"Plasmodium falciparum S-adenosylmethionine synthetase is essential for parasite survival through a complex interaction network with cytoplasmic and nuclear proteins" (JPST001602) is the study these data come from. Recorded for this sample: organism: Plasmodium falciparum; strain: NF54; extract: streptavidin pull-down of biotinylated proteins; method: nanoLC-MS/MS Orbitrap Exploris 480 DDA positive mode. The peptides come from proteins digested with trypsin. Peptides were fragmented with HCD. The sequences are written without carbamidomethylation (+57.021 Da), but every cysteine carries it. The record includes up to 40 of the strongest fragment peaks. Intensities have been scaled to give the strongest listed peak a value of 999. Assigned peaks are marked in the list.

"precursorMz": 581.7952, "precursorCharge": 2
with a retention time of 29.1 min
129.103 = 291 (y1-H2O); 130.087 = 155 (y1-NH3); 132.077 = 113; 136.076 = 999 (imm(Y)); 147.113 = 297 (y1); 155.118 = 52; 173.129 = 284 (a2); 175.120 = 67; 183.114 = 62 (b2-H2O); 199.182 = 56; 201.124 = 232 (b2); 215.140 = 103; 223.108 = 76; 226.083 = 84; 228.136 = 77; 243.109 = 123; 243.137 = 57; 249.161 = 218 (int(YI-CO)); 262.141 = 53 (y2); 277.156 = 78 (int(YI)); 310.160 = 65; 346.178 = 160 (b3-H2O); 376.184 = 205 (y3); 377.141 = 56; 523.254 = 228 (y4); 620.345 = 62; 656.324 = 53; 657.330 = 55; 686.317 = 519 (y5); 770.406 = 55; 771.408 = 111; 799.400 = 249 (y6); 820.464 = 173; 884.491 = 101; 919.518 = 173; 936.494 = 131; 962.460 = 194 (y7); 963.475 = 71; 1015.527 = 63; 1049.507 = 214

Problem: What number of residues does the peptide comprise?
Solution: Peptide length = 9 residues.

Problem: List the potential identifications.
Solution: {"LSYIYFNDK": "near certain, 99%"}

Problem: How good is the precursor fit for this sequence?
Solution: Theory gives m/z 581.7926; the error is then +4.5 ppm.